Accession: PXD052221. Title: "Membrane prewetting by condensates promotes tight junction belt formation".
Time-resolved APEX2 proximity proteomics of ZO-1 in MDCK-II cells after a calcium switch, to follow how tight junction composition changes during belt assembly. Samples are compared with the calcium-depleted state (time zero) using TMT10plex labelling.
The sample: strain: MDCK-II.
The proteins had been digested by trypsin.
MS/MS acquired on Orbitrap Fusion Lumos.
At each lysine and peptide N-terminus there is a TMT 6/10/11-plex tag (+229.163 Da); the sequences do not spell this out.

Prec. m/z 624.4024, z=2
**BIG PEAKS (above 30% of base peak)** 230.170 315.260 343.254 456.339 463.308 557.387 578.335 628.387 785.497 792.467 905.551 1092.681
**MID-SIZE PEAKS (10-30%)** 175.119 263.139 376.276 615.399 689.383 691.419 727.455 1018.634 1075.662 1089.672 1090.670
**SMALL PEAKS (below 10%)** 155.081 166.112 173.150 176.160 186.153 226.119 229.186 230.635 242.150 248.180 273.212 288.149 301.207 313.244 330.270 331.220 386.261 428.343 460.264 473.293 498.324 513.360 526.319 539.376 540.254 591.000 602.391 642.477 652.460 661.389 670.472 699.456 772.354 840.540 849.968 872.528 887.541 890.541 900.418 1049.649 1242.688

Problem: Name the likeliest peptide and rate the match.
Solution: LLTIDSK, almost certain, 99%

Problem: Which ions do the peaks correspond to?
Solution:
  230.170 cleaved tag
  315.260 a1
  343.254 b1
  376.276 y1
  428.343 a2
  456.339 b2
  463.308 y2
  539.376 b3-H2O
  557.387 b3
  578.335 y3
  615.399 p-H2O++
  642.477 a4
  652.460 b4-H2O
  670.472 b4
  691.419 y4
  785.497 b5
  792.467 y5
  872.528 b6
  887.541 y6-H2O
  905.551 y6